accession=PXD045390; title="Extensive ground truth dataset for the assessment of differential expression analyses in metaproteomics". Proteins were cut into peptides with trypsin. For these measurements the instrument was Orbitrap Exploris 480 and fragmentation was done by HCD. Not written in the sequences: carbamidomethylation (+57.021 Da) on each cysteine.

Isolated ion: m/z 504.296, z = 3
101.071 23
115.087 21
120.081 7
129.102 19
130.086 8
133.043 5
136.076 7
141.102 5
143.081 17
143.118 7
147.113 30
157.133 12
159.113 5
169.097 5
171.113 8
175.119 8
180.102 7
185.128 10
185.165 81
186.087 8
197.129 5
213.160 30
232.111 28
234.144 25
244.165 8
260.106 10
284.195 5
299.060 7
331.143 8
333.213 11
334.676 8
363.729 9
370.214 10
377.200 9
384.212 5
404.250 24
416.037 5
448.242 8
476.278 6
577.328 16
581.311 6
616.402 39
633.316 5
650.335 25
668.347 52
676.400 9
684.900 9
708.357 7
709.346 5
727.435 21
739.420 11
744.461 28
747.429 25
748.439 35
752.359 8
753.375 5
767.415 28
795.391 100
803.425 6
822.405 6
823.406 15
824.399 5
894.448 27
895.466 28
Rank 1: AAGRPAGSVQLVAVSK
How sure: 0.99
Mods: none
Calculated mass: 1509.8627 Da
Intensity explained: 45%
Cleavages seen: 9 of 15
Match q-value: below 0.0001
Observed mass: 1509.866 Da
Order not shown by the fragments: G3-G7, L11-V12
Identified fragments: {"y1 +K": 147.113, "y2 +S": 234.144, "y3 +V": 333.213, "y4 +A": 404.250, "y6 +LV": 616.402, "y7 +Q": 744.461, "y14++": 684.900, "b2 +AA": 143.081, "b7": 581.311, "b8 +S": 668.347, "b8++": 334.676, "b9 +V": 767.415, "b9++": 384.212, "b10 +Q": 895.466, "b10++": 448.242, "y1-H2O": 129.102, "y1-NH3": 130.086, "y7-NH3": 727.435, "y7-H2O++": 363.729, "b8-H2O": 650.335, "a2": 115.087, "a9": 739.420, "internal-LVA": 284.195, "imm Q": 101.071}